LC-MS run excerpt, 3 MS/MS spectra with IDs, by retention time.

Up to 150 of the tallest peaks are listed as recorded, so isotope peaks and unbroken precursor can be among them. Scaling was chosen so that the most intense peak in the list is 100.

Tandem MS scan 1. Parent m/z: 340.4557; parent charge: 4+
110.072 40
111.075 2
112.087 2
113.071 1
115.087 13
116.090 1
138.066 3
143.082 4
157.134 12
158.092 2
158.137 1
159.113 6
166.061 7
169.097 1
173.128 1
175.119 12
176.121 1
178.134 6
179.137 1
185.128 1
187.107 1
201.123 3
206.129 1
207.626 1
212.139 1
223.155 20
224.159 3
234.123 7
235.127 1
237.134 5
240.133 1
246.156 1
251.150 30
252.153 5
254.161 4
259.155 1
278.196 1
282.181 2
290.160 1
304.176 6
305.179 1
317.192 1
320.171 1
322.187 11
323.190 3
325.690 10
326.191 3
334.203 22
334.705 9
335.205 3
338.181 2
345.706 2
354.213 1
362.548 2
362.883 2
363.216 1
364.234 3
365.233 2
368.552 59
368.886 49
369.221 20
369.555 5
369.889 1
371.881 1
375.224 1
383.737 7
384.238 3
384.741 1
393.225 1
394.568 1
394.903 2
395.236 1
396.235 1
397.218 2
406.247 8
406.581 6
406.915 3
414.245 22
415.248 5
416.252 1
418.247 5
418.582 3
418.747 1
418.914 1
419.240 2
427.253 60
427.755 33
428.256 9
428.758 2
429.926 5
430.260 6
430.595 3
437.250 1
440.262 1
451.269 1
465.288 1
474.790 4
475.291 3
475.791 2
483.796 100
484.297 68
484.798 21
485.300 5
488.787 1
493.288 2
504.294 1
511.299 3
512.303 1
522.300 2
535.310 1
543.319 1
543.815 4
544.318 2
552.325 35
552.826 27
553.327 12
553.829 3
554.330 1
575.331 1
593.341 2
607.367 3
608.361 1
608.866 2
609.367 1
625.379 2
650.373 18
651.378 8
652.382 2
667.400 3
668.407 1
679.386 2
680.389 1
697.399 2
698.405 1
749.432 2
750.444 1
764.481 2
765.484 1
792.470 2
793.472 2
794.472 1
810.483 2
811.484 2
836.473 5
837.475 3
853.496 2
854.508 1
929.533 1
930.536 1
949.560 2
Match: AALHLSVPRPAAR (99%)
Calculated monoisotopic mass: 1357.7943 Da | Observed mass: 1357.794 Da | Order not fixed by the main ion series: P8-R9
Assignments: {"110.07": "imm H", "111.08": "imm H M+1", "112.09": "imm R-NH3", "115.09": "a2", "116.09": "a2 M+1", "143.08": "b2", "157.13": "internal AL-CO", "158.09": "y1-NH3", "158.14": "internal AL-CO M+1", "159.11": "internal SV-CO", "169.10": "internal PA", "173.13": "internal LS-CO", "175.12": "y1", "176.12": "y1 M+1", "185.13": "internal AL", "187.11": "internal SV", "201.12": "internal LS", "207.63": "y4++", "223.16": "internal LH-CO", "224.16": "internal LH-CO M+1", "240.13": "internal PAA", "246.16": "y2", "251.15": "internal LH", "252.15": "internal LH M+1", "254.16": "internal PR", "317.19": "y3", "320.17": "internal HLS-H2O", "322.19": "internal ALH", "323.19": "internal ALH M+1", "325.69": "y6-NH3++", "326.19": "y6-NH3++ M+1", "334.20": "y6++", "334.71": "y6++ M+1", "335.21": "y6++ M+2", "338.18": "internal HLS", "364.23": "internal LHL", "368.55": "y10+++", "368.89": "y10+++ M+1", "369.22": "y10+++ M+2", "369.56": "y10+++ M+3", "375.22": "y7-NH3++", "383.74": "y7++", "384.24": "y7++ M+1", "384.74": "y7++ M+2", "393.23": "b4", "396.24": "y4-H2O", "397.22": "y4-NH3", "406.25": "y11+++", "406.58": "y11+++ M+1", "406.92": "y11+++ M+2", "414.25": "y4", "415.25": "y4 M+1", "416.25": "y4 M+2", "418.25": "y8-H2O++", "418.75": "y8-H2O++ M+1", "427.25": "y8++", "427.76": "y8++ M+1", "428.26": "y8++ M+2", "428.76": "y8++ M+3", "429.93": "y12+++", "430.26": "y12+++ M+1", "430.60": "y12+++ M+2", "437.25": "internal HLSV", "440.26": "internal SVPR", "451.27": "internal LHLS", "474.79": "y9-H2O++", "475.29": "y9-H2O++ M+1", "475.79": "y9-H2O++ M+2", "483.80": "y9++", "484.30": "y9++ M+1", "484.80": "y9++ M+2", "485.30": "y9++ M+3", "493.29": "internal PRPAA", "543.32": "y10-H2O++", "543.82": "y10-NH3++", "544.32": "y10-NH3++ M+1", "552.33": "y10++", "552.83": "y10++ M+1", "553.33": "y10++ M+2", "553.83": "y10++ M+3", "575.33": "b6-H2O", "593.34": "b6", "608.87": "y11++", "609.37": "y11++ M+1", "650.37": "y6-NH3", "651.38": "y6-NH3 M+1", "652.38": "y6-NH3 M+2", "667.40": "y6", "668.41": "y6 M+1", "836.47": "y8-NH3", "837.48": "y8-NH3 M+1", "853.50": "y8", "949.56": "y9-NH3"}

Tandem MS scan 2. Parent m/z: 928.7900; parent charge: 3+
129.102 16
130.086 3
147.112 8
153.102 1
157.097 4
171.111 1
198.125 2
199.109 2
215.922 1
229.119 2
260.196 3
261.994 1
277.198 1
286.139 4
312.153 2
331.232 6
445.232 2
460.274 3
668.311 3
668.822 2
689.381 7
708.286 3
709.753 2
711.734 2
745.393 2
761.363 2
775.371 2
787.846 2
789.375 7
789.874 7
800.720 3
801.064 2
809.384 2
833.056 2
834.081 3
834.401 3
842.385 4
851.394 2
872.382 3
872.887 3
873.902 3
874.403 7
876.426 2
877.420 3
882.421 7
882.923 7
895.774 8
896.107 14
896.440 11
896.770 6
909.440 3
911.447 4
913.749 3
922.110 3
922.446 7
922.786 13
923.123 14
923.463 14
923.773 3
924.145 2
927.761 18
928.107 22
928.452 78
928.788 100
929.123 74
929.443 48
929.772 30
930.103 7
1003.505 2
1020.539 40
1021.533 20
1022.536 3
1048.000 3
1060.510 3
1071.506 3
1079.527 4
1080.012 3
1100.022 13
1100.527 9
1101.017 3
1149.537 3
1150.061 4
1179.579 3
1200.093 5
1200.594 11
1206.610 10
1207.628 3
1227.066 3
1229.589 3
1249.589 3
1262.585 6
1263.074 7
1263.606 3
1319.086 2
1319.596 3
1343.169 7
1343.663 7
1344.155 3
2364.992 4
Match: [Acetyl]-GVEVTVGHEQEEGGKWPYAGTAEAIK (85%) / none of these (15%)
Calculated monoisotopic mass: 2783.3402 Da | Observed mass: 2783.348 Da | Order not fixed by the main ion series: E3-V4, T5-V6, G7-K15, P17-A19, G20-A22
Assignments: {"129.10": "y1-H2O", "130.09": "y1-NH3", "147.11": "y1", "157.10": "internal VG", "171.11": "a2", "199.11": "b2", "229.12": "internal VE", "260.20": "y2", "331.23": "y3", "460.27": "y4", "689.38": "y7", "873.90": "b16-H2O++", "874.40": "b16-NH3++", "895.77": "y25+++", "896.11": "y25+++ M+1", "896.44": "y25+++ M+2", "896.77": "y25+++ M+3", "909.44": "y17-NH3++", "922.45": "b17-H2O++", "922.79": "precursor-H2O+++", "923.12": "precursor-H2O+++ M+1", "923.46": "precursor-H2O+++ M+2", "928.79": "precursor+++", "929.12": "precursor+++ M+1", "1003.51": "y10-NH3", "1020.54": "y10", "1021.53": "y10 M+1", "1022.54": "y10 M+2", "1060.51": "b10-H2O", "1079.53": "y20++", "1179.58": "y22++", "1206.61": "y11", "1343.17": "y25++", "1343.66": "y25++ M+1", "1344.16": "y25++ M+2"}

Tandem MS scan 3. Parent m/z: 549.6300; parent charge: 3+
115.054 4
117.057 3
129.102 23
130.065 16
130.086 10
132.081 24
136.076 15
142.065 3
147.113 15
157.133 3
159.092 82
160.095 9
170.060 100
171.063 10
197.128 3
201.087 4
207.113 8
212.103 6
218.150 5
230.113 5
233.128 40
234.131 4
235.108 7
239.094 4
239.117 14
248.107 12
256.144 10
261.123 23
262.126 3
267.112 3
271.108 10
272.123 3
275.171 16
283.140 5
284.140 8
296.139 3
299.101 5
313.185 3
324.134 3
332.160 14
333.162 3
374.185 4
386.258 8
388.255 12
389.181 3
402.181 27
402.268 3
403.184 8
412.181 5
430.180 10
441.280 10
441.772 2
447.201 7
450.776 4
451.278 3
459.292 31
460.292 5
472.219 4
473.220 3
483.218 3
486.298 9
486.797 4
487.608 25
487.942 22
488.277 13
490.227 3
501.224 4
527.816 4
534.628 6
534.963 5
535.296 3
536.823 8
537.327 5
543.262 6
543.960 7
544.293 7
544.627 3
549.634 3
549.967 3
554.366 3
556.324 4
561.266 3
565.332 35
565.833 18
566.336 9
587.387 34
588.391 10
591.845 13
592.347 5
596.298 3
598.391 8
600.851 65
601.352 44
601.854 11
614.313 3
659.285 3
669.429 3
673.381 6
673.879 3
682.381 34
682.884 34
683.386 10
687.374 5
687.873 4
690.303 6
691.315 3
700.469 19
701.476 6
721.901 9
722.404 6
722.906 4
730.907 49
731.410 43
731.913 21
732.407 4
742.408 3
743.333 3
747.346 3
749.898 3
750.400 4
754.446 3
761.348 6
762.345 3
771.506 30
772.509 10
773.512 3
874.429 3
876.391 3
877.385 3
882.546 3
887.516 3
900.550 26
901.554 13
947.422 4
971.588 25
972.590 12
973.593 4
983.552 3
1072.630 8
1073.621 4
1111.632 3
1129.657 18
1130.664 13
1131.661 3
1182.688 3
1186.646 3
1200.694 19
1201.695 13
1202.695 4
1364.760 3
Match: WPYAGTAEAIKALGAK (90%)
Calculated monoisotopic mass: 1645.8828 Da | Observed mass: 1645.868 Da | Order not fixed by the main ion series: none
Assignments: {"129.10": "y1-H2O", "130.09": "y1-NH3", "136.08": "imm Y", "147.11": "y1", "159.09": "imm W", "160.10": "imm W M+1", "201.09": "internal AE", "207.11": "internal YA-CO", "212.10": "internal AGT-H2O", "218.15": "y2", "230.11": "internal AGT", "233.13": "internal PY-CO", "234.13": "internal PY-CO M+1", "235.11": "internal YA", "256.14": "a2", "261.12": "internal PY", "262.13": "internal PY M+1", "272.12": "internal AEA", "275.17": "y3", "284.14": "b2", "313.19": "internal ALGA", "332.16": "internal PYA", "333.16": "internal PYA M+1", "386.26": "y8++", "388.26": "y4", "389.18": "internal PYAG", "441.77": "y9-H2O++", "447.20": "b3", "450.78": "y9++", "451.28": "y9++ M+1", "459.29": "y5", "460.29": "y5 M+1", "486.30": "y10++", "486.80": "y10++ M+1", "487.61": "y15+++", "487.94": "y15+++ M+1", "488.28": "y15+++ M+2", "490.23": "internal PYAGT", "527.82": "y11-H2O++", "536.82": "y11++", "537.33": "y11++ M+1", "543.96": "precursor-NH3+++", "544.29": "precursor-NH3+++ M+1", "544.63": "precursor-NH3+++ M+2", "549.63": "precursor+++", "549.97": "precursor+++ M+1", "556.32": "y12-H2O++", "561.27": "internal PYAGTA", "565.33": "y12++", "565.83": "y12++ M+1", "566.34": "y12++ M+2", "587.39": "y6", "588.39": "y6 M+1", "591.85": "y13-H2O++", "592.35": "y13-H2O++ M+1", "600.85": "y13++", "601.35": "y13++ M+1", "601.85": "y13++ M+2", "673.38": "y14-H2O++", "673.88": "y14-H2O++ M+1", "682.38": "y14++", "682.88": "y14++ M+1", "683.39": "y14++ M+2", "700.47": "y7", "701.48": "y7 M+1", "721.90": "y15-H2O++", "722.40": "y15-H2O++ M+1", "722.91": "y15-H2O++ M+2", "730.91": "y15++", "731.41": "y15++ M+1", "731.91": "y15++ M+2", "747.35": "b7", "771.51": "y8", "772.51": "y8 M+1", "773.51": "y8 M+2", "876.39": "b8", "882.55": "y9-H2O", "900.55": "y9", "901.55": "y9 M+1", "947.42": "b9", "971.59": "y10", "972.59": "y10 M+1", "973.59": "y10 M+2", "1072.63": "y11", "1129.66": "y12", "1130.66": "y12 M+1", "1131.66": "y12 M+2", "1182.69": "y13-H2O", "1200.69": "y13", "1201.70": "y13 M+1", "1202.70": "y13 M+2"}

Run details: Biological source: Homo sapiens. Proteins were subjected to digestion with trypsin. MS/MS fragmentation: HCD.